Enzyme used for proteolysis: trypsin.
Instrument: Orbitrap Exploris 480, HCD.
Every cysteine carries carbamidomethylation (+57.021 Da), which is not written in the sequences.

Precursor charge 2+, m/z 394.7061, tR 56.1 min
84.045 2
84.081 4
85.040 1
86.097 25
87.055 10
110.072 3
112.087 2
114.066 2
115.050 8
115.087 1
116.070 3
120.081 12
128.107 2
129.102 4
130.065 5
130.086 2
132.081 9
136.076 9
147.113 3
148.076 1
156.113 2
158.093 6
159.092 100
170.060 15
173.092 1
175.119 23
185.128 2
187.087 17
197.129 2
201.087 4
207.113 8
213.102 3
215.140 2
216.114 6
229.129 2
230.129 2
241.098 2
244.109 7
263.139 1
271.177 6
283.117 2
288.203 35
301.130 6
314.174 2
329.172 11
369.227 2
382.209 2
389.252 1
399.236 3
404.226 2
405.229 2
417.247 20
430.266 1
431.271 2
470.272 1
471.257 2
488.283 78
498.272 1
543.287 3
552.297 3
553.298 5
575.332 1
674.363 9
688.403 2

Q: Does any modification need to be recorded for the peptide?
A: No, nothing to report.

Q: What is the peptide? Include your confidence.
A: GGWAELR [0.98]

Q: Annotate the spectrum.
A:
159.092: imm. W
488.283: y4
288.203: y2
86.097: imm. L/I
175.119: y1
417.247: y3
329.172: y5-NH3²⁺
87.055: a2
674.363: y5
115.050: b2
244.109: int GW
216.114: int GW-CO
271.177: y2-NH3
158.093: y1-NH3
301.130: b3
201.087: int AE
399.236: y3-H2O
283.117: b3-H2O
314.174: int AEL
471.257: y4-NH3
112.087: imm. R-NH3
84.045: imm. E-H2O
470.272: y4-H2O
173.092: int AE-CO

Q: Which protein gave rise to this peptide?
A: alanine transaminase (A0A8R2LY49), residues 343 to 349.

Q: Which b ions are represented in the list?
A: b2 and b3.

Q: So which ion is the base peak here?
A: At m/z 159.092: imm. W, corresponding to the immonium ion of tryptophan.